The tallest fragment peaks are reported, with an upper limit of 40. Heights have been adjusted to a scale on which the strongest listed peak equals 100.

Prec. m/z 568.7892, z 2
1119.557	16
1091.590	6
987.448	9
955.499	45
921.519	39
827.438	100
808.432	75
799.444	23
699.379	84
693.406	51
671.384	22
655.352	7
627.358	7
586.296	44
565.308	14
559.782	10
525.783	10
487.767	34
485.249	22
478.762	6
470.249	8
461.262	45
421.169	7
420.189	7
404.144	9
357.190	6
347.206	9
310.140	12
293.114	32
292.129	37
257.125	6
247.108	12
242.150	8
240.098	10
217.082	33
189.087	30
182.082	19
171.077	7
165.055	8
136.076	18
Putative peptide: REAQTLQQY (prob. 99%)
Formula: C48H77N15O17
Theoretical neutral mass: 1135.5622 Da
Matched intensity: 53%
Bonds covered: 6 of 8
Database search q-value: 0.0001
Precursor neutral mass: 1135.564 Da
Peak assignments: 182.082 y1 +Y | 310.140 y2 +Q | 357.190 b3 +REA | 485.249 b4 +Q | 586.296 b5 +T | 699.379 b6 +L | 827.438 b7 +Q | 955.499 b8 +Q | 292.129 y2-H2O | 293.114 y2-NH3 | 420.189 y3-H2O | 421.169 y3-NH3 | 671.384 a6 | 799.444 a7 | 559.782 parent-H2O 2+ | 242.150 internal LQ | 257.125 internal QQ | 136.076 Y immonium

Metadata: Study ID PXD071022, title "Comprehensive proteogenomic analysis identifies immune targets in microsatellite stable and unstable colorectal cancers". The analysed material came from Homo sapiens. Sample details: material: primary tumor tissue (sigmoid colon); clinical group: colon adenocarcinoma; extract: HLA class I peptides (W6/32 immunoprecipitation). The experiment did not involve protease digestion of the sample. These spectra were measured on Orbitrap Ascend.